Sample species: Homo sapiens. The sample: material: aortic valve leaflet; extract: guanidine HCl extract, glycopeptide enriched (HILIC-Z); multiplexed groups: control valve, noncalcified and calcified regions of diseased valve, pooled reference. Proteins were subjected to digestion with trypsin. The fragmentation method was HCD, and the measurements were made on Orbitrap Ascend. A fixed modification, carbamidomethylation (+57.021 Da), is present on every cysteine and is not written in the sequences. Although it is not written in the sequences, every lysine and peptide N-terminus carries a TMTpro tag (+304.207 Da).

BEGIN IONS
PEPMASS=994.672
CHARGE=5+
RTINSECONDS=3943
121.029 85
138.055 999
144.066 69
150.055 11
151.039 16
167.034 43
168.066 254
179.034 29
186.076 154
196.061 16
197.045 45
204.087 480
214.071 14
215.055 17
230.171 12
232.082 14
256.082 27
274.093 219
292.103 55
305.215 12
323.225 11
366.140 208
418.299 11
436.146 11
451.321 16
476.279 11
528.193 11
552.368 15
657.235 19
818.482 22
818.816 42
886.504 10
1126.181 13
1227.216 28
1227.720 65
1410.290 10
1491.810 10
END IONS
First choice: unidentified
Precursor neutral mass: 4968.324 Da